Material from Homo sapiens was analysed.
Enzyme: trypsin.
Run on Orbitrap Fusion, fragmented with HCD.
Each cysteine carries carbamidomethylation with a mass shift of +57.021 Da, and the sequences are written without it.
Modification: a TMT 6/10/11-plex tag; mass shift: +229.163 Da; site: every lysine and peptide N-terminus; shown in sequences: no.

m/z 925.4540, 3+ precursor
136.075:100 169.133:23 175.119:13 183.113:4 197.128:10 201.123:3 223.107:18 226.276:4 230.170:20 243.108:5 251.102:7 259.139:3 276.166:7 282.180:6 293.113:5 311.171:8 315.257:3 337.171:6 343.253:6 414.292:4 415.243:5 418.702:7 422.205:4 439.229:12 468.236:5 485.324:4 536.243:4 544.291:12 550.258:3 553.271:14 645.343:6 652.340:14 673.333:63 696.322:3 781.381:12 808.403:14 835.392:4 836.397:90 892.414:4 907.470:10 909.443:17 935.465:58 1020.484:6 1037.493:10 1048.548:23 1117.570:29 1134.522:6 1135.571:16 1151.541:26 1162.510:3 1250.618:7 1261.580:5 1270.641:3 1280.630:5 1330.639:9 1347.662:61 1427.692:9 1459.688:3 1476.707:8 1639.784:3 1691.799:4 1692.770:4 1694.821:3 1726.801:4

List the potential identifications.
GQEEYVLSYEPVNQQEVNYTR (99%)

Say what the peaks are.
136.075 (immonium Y), 169.133 (internal PV-28), 175.119 (y1), 183.113 (internal LS-18), 197.128 (internal PV), 201.123 (internal LS), 223.107 (internal SY-28), 230.170 (whole tag), 243.108 (internal NQ), 251.102 (internal SY), 259.139 (y2-17), 276.166 (y2), 293.113 (internal EY), 311.171 (internal PVN), 422.205 (y3-17), 439.229 (y3), 536.243 (y4-17), 544.291 (b3), 553.271 (y4), 645.343 (a4), 652.340 (y5), 673.333 (b4), 781.381 (y6), 808.403 (a5), 836.397 (b5), 892.414 (y7-17), 907.470 (a6), 909.443 (y7), 935.465 (b6), 1037.493 (y8), 1048.548 (b7), 1117.570 (b8-18), 1134.522 (y9-17), 1135.571 (b8), 1151.541 (y9), 1250.618 (y10), 1280.630 (b9-18), 1330.639 (y11-17), 1347.662 (y11), 1427.692 (b10), 1459.688 (y12-17), 1476.707 (y12), 1726.801 (y14)

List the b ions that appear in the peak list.
b3, b4, b5, b6, b7, b8 and b10.

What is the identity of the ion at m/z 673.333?
m/z 673.333: b4, the first 4 residues (GQEE), charge 1+.

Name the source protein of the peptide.
Disks large homolog 1 (DLG1, Q12959), residues 695 to 715.

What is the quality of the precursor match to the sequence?
By calculation the m/z is 925.4539, which means an error of +0.1 ppm.